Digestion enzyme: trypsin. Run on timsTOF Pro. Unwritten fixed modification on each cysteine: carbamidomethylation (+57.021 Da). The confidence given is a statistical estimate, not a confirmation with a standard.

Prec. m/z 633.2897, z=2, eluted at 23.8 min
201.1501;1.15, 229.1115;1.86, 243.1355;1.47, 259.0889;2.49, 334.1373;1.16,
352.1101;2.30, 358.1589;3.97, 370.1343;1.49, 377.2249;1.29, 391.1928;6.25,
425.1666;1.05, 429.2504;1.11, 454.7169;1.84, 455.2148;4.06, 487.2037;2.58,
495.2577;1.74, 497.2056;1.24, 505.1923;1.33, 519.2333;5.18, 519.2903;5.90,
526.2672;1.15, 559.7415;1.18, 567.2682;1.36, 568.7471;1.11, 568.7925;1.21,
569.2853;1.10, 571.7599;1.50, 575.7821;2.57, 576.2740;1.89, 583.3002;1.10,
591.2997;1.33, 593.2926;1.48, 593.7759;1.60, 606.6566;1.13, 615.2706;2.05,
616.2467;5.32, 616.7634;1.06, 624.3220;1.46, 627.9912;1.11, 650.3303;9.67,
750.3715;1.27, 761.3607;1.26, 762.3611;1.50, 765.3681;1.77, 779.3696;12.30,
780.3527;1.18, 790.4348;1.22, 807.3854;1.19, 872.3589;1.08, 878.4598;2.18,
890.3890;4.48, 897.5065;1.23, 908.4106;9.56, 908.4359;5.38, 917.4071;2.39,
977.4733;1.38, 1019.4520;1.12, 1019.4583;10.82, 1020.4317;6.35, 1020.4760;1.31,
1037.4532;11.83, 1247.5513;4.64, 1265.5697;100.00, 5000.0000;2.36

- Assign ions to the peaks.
  391.1928 -> y3; 519.2903 -> y4; 650.3303 -> y5; 779.3696 -> y6; 908.4106 -> y7; 454.7169 -> y7++; 1037.4532 -> y8; 519.2333 -> y8++; 575.7821 -> y9++; 358.1589 -> b3; 487.2037 -> b4; 616.2467 -> b5; 761.3607 -> y6-H2O; 890.3890 -> y7-H2O; 1019.4520 -> y8-H2O; 1020.4317 -> y8-NH3; 567.2682 -> y9-NH3++; 1265.5697 -> precursor

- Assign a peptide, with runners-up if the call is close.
  DIEEEMKSER
Match confidence: 99%

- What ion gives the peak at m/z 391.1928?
  That peak, m/z 391.1928, is y3: the last 3 residues (SER), charge 1+.

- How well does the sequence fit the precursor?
  The calculated value is m/z 633.2875, and the resulting error is +3.4 ppm.

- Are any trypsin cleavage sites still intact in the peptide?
  1: after K7.